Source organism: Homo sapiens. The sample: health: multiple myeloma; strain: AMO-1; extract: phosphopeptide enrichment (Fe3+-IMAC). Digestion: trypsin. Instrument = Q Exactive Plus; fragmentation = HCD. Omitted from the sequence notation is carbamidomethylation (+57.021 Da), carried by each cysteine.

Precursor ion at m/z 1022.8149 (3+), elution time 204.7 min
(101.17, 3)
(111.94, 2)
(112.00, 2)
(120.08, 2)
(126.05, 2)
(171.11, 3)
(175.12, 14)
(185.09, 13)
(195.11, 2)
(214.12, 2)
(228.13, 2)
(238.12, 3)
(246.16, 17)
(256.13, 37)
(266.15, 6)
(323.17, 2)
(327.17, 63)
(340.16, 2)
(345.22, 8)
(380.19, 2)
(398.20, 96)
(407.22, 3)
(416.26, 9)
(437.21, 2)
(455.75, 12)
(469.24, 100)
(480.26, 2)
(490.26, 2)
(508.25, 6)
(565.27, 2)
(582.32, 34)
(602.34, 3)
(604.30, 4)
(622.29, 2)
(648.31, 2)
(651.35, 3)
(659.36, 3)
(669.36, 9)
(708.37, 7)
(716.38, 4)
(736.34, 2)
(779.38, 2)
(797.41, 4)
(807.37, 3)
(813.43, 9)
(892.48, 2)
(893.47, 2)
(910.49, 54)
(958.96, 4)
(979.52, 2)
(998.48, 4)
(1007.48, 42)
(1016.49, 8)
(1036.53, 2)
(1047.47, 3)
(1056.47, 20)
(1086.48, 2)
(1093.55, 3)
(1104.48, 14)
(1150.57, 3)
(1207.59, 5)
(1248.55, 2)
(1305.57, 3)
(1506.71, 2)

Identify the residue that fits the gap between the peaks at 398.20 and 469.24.
The observed gap, 71.04, agrees with the residue mass of alanine (A), 71.04.

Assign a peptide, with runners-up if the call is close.
(+42.01)-AAAAAALSGAGTPPAGGGAGGGGAGGGGS(+79.97)PPGGWAVAR
Match probability: 99%
Lower-ranked matches: none in contention

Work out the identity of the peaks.
469.24: b6, 398.20: b5, 327.17: b4, 910.49: y9, 1007.48: y26-H3PO4++, 256.13: b3, 582.32: b7, 1056.47: y26++, 246.16: y2, 175.12: y1, 185.09: b2, 455.75: y9++, 416.26: y4, 669.36: b8, 813.43: y8, 345.22: y3, 708.37: b9-H2O, 266.15: int PPA, 1207.59: y14-H3PO4, 797.41: b10, 958.96: y25-H3PO4++, 716.38: y7, 604.30: y14-H3PO4++, 659.36: y6, 602.34: y5, 1305.57: y14, 407.22: y8++, 1150.57: y13-H3PO4, 1093.55: y12-H3PO4, 238.12: b3-H2O, 651.35: b8-H2O, 171.11: int AV, 1047.47: y26-H2O++, 214.12: int AAA, 323.17: int PPAG, 228.13: a3, 1036.53: y11-H3PO4, 380.19: b5-H2O, 893.47: y9-NH3, 437.21: int PPAGGG, 195.11: int PP, 490.26: y10-H3PO4++, 1506.71: y19-H3PO4, 1248.55: y13, 979.52: y10-H3PO4, 340.16: int PAGGG